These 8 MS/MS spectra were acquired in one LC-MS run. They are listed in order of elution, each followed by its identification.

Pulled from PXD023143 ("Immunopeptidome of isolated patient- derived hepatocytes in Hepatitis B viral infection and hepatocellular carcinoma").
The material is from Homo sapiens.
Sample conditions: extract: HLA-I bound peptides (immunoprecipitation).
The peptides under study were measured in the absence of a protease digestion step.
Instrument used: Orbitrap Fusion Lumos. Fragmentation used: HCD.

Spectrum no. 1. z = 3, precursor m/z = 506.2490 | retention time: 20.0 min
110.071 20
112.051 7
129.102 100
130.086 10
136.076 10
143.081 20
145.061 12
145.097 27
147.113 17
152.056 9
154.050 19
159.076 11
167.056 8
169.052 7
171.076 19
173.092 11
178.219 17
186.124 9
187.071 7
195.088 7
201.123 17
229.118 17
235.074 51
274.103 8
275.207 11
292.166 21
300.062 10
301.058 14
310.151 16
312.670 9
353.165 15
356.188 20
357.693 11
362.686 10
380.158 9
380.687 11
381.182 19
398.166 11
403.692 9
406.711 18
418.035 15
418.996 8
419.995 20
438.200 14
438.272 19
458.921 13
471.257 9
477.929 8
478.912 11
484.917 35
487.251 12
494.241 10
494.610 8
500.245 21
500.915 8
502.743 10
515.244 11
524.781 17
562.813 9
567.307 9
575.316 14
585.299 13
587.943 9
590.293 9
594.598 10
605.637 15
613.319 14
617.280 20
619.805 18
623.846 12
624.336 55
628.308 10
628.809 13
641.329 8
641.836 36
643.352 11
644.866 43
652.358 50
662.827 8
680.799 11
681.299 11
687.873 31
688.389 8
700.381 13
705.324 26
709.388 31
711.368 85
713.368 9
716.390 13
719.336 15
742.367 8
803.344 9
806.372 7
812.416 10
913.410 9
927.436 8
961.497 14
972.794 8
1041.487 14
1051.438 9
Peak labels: y1 (147.113), y2 (275.207), y3 (438.272), y5 (624.336), y5++ (312.670), y6 (711.368), y6++ (356.188), y7 (812.416), y7++ (406.711), y8 (927.436), y9 (1041.487), y10++ (585.299), y11++ (641.836), b2 (235.074), b5 (590.293), b6 (705.324), b6++ (353.165), b7 (806.372), b7++ (403.692), y1-H2O (129.102), y1-NH3 (130.086), b2-CH4SO (171.076), b6-CH4SO (641.329), b8-H2O++ (438.200), precursor-CH4SO+++ (484.917), precursor-H2O+++ (500.245), internal SGE (274.103), internal IKND (471.257), immonium Y (136.076)
Peptide candidates:
  SM[Oxidation]IKNDTSGEYKK: 99%
Precursor mass error: +0.8 ppm | Matched intensity: 41% | Cleavages seen: 10 of 12 | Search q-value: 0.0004 | Observed mass: 1515.725 Da

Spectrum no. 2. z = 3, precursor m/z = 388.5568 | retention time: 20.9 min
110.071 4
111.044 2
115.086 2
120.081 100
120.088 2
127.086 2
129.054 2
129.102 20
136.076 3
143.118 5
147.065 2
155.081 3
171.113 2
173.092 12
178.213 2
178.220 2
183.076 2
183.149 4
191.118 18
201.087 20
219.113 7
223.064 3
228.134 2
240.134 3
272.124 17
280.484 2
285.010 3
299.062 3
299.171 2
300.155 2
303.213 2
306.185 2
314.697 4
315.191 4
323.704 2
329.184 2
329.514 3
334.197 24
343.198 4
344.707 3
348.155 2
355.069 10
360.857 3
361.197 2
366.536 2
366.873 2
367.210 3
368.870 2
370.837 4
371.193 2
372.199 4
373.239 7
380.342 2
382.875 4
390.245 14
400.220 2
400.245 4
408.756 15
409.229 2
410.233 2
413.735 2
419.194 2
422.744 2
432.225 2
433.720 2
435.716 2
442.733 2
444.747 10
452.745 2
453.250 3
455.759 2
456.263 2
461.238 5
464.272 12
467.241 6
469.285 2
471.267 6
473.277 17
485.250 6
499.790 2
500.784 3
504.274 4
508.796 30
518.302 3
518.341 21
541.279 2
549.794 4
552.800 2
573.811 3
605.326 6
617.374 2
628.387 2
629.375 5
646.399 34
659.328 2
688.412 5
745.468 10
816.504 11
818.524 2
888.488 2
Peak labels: y2 (303.213), y3 (390.245), y4 (518.341), y5 (646.399), y5++ (323.704), y6 (745.468), y6++ (373.239), y7 (816.504), y7++ (408.756), y8++ (473.277), y9++ (508.796), b2 (219.113), b3 (348.155), b4 (419.194), y1-H2O (129.102), y5-H2O (628.387), y5-NH3 (629.375), y5-H2O++ (314.697), y5-NH3++ (315.191), y7-NH3++ (400.245), y8-H2O++ (464.272), y9-H2O++ (499.790), a2 (191.118), internal AV-CO (143.118), internal AV (171.113), internal AE-CO (173.092), internal AE-H2O (183.076), internal AE (201.087), internal VQ (228.134), internal AEA (272.124), internal AVQ (299.171), internal EAV (300.155), internal AEAV (371.193), immonium F (120.081)
Peptide candidates:
  FAEAVQKSRK: 99%
Precursor mass error: +2.3 ppm | Matched intensity: 66% | Cleavages seen: 8 of 9 | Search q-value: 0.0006 | Observed mass: 1162.649 Da

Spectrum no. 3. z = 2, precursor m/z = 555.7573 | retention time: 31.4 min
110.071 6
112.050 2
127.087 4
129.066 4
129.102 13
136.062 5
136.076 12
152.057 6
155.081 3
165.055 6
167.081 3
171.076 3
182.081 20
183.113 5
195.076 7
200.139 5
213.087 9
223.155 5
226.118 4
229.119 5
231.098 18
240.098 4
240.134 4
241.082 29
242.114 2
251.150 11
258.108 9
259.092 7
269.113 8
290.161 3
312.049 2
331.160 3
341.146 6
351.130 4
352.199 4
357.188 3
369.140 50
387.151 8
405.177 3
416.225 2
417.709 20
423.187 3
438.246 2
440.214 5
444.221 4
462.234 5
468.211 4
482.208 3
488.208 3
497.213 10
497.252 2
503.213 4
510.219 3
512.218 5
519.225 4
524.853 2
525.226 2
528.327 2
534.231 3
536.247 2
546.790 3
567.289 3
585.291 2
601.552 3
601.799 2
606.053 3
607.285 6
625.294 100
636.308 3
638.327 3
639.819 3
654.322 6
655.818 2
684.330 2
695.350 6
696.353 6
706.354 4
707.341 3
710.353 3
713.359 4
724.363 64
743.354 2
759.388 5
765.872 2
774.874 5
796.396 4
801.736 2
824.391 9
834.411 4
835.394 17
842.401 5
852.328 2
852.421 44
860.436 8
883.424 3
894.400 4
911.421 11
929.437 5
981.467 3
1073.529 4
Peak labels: y1 (182.081), y2 (269.113), y5 (625.294), y6 (724.363), y7 (852.421), y8 (981.467), b2 (259.092), b3 (387.151), b6 (713.359), b7 (842.401), b8 (929.437), y4-H2O (536.247), y5-H2O (607.285), y6-H2O (706.354), y6-NH3 (707.341), y7-H2O (834.411), y7-NH3 (835.394), y7-H2O++ (417.709), b2-H2O (241.082), b3-H2O (369.140), b4-H2O (468.211), b6-H2O (695.350), b7-H2O (824.391), b8-H2O (911.421), a2 (231.098), internal EQ-H2O (240.098), internal EQ (258.108), internal ARE (357.188), internal ARES (444.221), immonium Y (136.076)
Peptide candidates:
  EEQVARESY: 99%
Precursor mass error: +1.0 ppm | Matched intensity: 63% | Cleavages seen: 7 of 8 | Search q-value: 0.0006 | Observed mass: 1109.500 Da

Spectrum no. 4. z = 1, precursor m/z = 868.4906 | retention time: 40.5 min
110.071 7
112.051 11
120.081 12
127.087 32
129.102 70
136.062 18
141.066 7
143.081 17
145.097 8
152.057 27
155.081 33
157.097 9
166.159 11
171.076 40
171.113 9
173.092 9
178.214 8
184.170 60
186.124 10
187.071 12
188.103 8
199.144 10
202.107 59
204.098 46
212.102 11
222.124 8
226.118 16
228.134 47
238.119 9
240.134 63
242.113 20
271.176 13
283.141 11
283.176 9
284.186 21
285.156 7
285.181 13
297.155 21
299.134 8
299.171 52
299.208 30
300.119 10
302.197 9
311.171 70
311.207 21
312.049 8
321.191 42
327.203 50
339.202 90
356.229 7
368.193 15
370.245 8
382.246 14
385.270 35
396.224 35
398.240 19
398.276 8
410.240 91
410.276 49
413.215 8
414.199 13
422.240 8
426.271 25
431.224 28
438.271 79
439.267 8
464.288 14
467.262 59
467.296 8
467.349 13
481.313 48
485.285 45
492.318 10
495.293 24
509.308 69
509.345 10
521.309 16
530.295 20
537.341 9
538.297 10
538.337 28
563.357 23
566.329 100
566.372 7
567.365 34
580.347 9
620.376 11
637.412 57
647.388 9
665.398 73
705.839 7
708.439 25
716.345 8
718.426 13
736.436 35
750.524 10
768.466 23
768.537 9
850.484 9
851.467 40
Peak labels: y2 (204.098), y5 (431.224), y6 (530.295), b2 (240.134), b3 (339.202), b4 (438.271), b5 (509.308), b6 (566.329), b7 (665.398), b8 (736.436), y3-H2O (285.156), y5-NH3 (414.199), b7-H2O (647.388), b8-H2O (718.426), a3 (311.207), a4 (410.276), a5 (481.313), a6 (538.337), a8 (708.439), precursor-H2O (850.484), precursor-NH3 (851.467), internal VAG (228.134), internal AGVA (299.171), internal VVAG (327.203), internal KVVA (398.276)
Peptide candidates:
  [Gln->pyro-Glu]-QKVVAGVAN: 99%
Precursor mass error: +2.2 ppm | Matched intensity: 40% | Cleavages seen: 7 of 8 | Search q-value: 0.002 | Observed mass: 867.483 Da

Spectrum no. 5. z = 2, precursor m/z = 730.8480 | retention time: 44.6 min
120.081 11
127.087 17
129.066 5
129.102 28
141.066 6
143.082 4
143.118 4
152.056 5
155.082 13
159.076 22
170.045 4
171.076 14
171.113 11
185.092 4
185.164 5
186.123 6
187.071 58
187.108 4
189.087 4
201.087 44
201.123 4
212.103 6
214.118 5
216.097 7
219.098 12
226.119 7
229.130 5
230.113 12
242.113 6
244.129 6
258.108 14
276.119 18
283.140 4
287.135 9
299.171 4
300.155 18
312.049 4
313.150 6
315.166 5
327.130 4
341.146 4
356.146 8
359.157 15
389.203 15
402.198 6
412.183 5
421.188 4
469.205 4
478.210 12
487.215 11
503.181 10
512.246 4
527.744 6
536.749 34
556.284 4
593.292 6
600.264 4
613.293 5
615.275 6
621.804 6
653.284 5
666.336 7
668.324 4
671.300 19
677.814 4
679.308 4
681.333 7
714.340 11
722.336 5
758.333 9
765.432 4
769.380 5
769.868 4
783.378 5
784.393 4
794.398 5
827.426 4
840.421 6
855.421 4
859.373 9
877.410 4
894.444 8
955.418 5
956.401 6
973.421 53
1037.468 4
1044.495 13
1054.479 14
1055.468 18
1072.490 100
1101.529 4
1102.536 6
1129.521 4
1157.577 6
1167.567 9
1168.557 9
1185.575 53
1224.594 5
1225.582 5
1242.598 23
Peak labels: y2 (219.098), y3 (276.119), y4 (389.203), y11 (1102.536), b2 (244.129), b3 (359.157), b6 (671.300), b7 (758.333), b8 (859.373), b9 (973.421), b9++ (487.215), b10 (1072.490), b10++ (536.749), b11 (1185.575), b11++ (593.292), b12 (1242.598), b12++ (621.804), y2-H2O (201.087), y3-H2O (258.108), b2-H2O (226.119), b3-H2O (341.146), b6-H2O (653.284), b8-H2O++ (421.188), b9-H2O (955.418), b9-NH3 (956.401), b9-H2O++ (478.210), b10-H2O (1054.479), b10-NH3 (1055.468), b10-H2O++ (527.744), b11-H2O (1167.567), b11-NH3 (1168.557), b12-H2O (1224.594), b12-NH3++ (613.293), b13-NH3++ (677.814), a10 (1044.495), a11 (1157.577), precursor-NH3++ (722.336), internal LG-CO (143.118), internal GE-CO (159.076), internal ST-H2O (171.076), internal LG (171.113), internal PS (185.092), internal NV-CO (186.123), internal GE (187.071), internal ST (189.087), internal NV (214.118), internal SQ (216.097), internal LGE (300.155), internal PSQ (313.150), internal TNV (315.166), internal STNV (402.198), internal PSQSTN (615.275)
Peptide candidates:
  KDDPSQSTNVLGEA: 99%
Precursor mass error: +1.6 ppm | Matched intensity: 72% | Cleavages seen: 9 of 13 | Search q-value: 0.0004 | Observed mass: 1459.681 Da

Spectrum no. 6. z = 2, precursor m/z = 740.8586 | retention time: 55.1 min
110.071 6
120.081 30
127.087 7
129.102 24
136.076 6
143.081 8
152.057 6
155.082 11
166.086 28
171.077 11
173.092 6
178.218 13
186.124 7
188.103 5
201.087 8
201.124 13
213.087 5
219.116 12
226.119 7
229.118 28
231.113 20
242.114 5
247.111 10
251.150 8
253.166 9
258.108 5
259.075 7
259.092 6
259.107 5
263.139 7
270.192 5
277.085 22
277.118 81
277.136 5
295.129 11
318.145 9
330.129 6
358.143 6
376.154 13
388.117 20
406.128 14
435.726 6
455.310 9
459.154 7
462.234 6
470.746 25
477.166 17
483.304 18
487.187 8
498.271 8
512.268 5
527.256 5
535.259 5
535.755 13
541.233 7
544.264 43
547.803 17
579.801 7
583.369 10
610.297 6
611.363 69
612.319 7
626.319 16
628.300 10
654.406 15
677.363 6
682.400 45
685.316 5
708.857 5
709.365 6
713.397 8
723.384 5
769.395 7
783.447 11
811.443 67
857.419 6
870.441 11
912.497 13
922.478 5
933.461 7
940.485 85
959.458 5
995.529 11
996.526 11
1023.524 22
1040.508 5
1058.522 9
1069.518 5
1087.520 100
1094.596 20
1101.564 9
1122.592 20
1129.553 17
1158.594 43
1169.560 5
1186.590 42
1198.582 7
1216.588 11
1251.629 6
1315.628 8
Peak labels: y1 (166.086), y2 (295.129), y4 (541.233), b2 (270.192), b4 (483.304), b5 (611.363), b6 (682.400), b7 (811.443), b8 (940.485), b8++ (470.746), b9 (1087.520), b9++ (544.264), b10 (1186.590), b11 (1315.628), y2-H2O (277.118), b2-NH3 (253.166), b8-H2O (922.478), b8-NH3++ (462.234), b9-CH4SO (1023.524), b9-H2O (1069.518), b9-H2O++ (535.259), b9-NH3++ (535.755), b10-CH4SO (1122.592), b10-NH3 (1169.560), b11-CH4SO (1251.629), a4 (455.310), a5 (583.369), a6 (654.406), a7 (783.447), a10 (1158.594), precursor-CH4SO++ (708.857), internal AE-CO (173.092), internal AE (201.087), internal VE-CO (201.124), internal M[Oxidation]V-CO (219.116), internal VE (229.118), internal M[Oxidation]V (247.111), internal EM[Oxidation]-H2O (259.075), internal EE (259.092), internal EM[Oxidation] (277.085), internal AEE (330.129), internal EM[Oxidation]V-H2O (358.143), internal EM[Oxidation]V (376.154), internal EEM[Oxidation]-H2O (388.117), internal EEM[Oxidation] (406.128), internal AEEM[Oxidation] (477.166), immonium F (120.081)
Peptide candidates:
  LRNVQAEEM[Oxidation]VEF: 99%
Precursor mass error: -0.1 ppm | Matched intensity: 69% | Cleavages seen: 9 of 11 | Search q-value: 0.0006 | Observed mass: 1479.703 Da

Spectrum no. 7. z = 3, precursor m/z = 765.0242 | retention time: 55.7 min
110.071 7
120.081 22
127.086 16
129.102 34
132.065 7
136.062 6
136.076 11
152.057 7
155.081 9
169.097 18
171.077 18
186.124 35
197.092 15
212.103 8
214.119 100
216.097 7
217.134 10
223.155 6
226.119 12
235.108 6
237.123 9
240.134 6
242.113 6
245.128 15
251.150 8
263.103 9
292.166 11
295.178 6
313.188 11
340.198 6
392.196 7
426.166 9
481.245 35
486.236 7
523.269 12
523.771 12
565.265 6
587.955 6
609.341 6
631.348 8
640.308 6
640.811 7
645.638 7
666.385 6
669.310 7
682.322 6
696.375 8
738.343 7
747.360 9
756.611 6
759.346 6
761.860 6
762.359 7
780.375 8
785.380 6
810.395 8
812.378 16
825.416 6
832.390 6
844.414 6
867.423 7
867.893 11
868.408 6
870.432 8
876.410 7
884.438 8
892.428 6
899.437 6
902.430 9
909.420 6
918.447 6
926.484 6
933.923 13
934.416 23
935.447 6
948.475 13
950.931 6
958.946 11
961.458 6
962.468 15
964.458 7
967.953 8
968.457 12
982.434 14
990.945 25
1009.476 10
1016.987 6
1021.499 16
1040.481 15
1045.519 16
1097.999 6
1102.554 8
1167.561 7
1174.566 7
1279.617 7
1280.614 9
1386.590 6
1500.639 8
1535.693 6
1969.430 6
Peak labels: y2 (237.123), y4 (481.245), y5 (609.341), y6 (696.375), y7 (825.416), y8 (962.468), y11 (1279.617), y11++ (640.308), y13++ (761.860), y14++ (812.378), y15++ (876.410), y16++ (933.923), y17++ (990.945), y18++ (1040.481), b2 (214.119), b3 (313.188), y9-CH4SO (1045.519), y14-CH4SO++ (780.375), y15-CH4SO++ (844.414), y15-NH3++ (867.893), y17-CH4SO++ (958.946), y17-NH3++ (982.434), b2-NH3 (197.092), b3-H2O (295.178), a2 (186.124), precursor-NH3+++ (759.346), internal PFF (392.196), immonium H (110.071), immonium F (120.081), y11++ 13C (640.811), y13++ 13C (762.359), y11 13C (1280.614)
Peptide candidates:
  VNVNDQTNEGIM[Oxidation]HESKPFFA: 99%
Precursor mass error: +1.2 ppm | Matched intensity: 44% | Cleavages seen: 13 of 19 | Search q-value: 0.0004 | Observed mass: 2292.051 Da

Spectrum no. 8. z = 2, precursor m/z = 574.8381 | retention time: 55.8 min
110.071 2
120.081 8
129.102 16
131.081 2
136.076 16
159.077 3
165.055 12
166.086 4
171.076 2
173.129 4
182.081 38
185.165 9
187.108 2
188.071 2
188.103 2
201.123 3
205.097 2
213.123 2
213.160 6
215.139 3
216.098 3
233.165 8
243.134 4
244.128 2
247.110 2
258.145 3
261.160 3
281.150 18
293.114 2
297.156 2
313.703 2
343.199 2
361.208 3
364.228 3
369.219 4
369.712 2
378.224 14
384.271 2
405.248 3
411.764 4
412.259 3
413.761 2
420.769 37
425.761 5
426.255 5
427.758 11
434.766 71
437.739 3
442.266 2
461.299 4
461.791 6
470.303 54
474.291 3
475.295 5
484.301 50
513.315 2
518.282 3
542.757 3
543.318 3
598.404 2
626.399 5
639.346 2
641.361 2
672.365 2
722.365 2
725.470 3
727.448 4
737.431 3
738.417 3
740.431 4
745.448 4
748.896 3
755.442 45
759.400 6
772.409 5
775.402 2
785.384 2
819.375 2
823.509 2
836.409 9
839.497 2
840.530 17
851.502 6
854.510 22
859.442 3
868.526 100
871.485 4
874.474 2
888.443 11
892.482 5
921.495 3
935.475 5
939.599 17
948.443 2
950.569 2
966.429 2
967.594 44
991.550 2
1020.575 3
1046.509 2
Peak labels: y1 (182.081), y2 (281.150), y8 (1020.575), b3 (384.271), b4 (513.315), b5 (626.399), b5++ (313.703), b6 (755.442), b6++ (378.224), b7 (868.526), b7++ (434.766), b8 (967.594), b8++ (484.301), b6-H2O (737.431), b6-NH3 (738.417), b6-H2O++ (369.219), b6-NH3++ (369.712), b7-NH3 (851.502), b7-H2O++ (425.761), b7-NH3++ (426.255), b8-NH3 (950.569), b8-H2O++ (475.295), a5 (598.404), a6 (727.448), a7 (840.530), a8 (939.599), internal LV-CO (185.165), internal LV (213.160), internal EL-CO (215.139), internal EL (243.134), immonium Y (136.076)
Peptide candidates:
  KVRELELVY: 99%
Precursor mass error: +1.3 ppm | Matched intensity: 59% | Cleavages seen: 7 of 8 | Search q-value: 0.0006 | Observed mass: 1147.662 Da
Another precursor seems to contribute: SAVM[Oxidation]TAVLKDV, 2+, precursor 575.31. Ions: b2 (159.077), b3 (258.145), y3 (361.208), y4 (474.291), y7 (745.448), y8 (892.482), y9 (991.550)